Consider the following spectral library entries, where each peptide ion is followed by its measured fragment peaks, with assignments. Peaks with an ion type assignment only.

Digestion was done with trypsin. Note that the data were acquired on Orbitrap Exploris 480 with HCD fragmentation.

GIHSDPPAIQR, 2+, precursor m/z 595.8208
    110.072=43 "immonium H"
    175.119=7 "y1"
    290.163=12 "b3-H2O"
    308.173=16 "b3"
    340.127=12 "int(HSD)"
    492.220=7 "b5-H2O"
    501.764=12 "y9-H2O^2+"
    510.231=15 "b5"
    510.767=21 "y9^2+"
    586.812=10 "precursor-H2O^2+"
    587.314=19 "precursor-NH3^2+"
    681.408=100 "y6"
    796.433=8 "y7"
    883.461=14 "y8"
Posterior probability: 99%

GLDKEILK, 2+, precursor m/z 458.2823
    129.103=83 "y1-H2O"
    130.087=45 "y1-NH3"
    143.119=100 "a2"
    147.114=70 "y1"
    171.114=22 "b2"
    244.132=9 "int(DK)"
    260.199=14 "y2"
    286.143=8 "b3"
    373.229=15 "y6^2+"
    373.284=10 "y3"
    414.236=7 "b4"
    429.773=11 "y7^2+"
    486.257=11 "int(LDKE)"
    502.328=10 "y4"
    525.269=8 "b5-H2O"
    543.282=20 "b5"
    630.419=20 "y5"
    656.365=43 "b6"
    741.452=8 "a7"
    745.448=75 "y6"
    769.449=16 "b7"
Posterior probability: 99%

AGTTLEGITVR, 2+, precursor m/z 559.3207
    102.056=6 "immonium E"
    173.129=6 "int(TV-CO)"
    175.122=12 "y1"
    187.146=9 "int(TL-CO)"
    201.126=10 "int(TV)"
    212.105=5 "b3-H2O"
    215.140=6 "int(TL)"
    230.116=11 "b3"
    313.152=15 "b4-H2O"
    375.237=13 "y3"
    426.236=6 "b5-H2O"
    488.324=7 "y4"
    514.792=7 "y10-H2O^2+"
    545.344=68 "y5"
    550.312=8 "precursor-H2O^2+"
    656.381=7 "y6-H2O"
    674.387=100 "y6"
    787.471=54 "y7"
    888.520=36 "y8"
Posterior probability: 99%